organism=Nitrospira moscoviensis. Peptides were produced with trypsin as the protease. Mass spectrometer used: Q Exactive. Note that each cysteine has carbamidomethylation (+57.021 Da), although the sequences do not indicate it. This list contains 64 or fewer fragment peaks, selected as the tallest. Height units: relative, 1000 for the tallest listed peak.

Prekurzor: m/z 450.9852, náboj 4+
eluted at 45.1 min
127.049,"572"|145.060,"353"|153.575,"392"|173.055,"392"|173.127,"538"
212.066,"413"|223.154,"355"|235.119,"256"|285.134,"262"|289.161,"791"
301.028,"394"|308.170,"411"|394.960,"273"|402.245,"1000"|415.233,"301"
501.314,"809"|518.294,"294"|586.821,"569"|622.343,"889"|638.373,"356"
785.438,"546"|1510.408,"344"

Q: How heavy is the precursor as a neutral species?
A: The expression (m/z − 1.00728) × 4 evaluates to 1799.912 Da.

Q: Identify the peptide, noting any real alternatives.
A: DGGQTVAHLHFHVLGGR [99%]

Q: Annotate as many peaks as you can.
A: y3 289.161 | y4 402.245 | y5 501.314 | y6 638.373 | y7 785.438 | y8^3 308.170 | y9^2 518.294 | y10^2 586.821 | y11^2 622.343 | y11^3 415.233 | b2 173.055 | b3-H2O 212.066 | a2 145.060 | int. HF 285.134

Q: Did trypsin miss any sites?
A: Count: 0.

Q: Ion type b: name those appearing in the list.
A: b2.

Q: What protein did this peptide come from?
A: Putative HIT-like protein (NITMOv2_0845, A0A0K2G8L1), residues 91 to 107.

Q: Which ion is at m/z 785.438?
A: The identity of the m/z 785.438 peak is y7: the last 7 residues (FHVLGGR), charge 1+.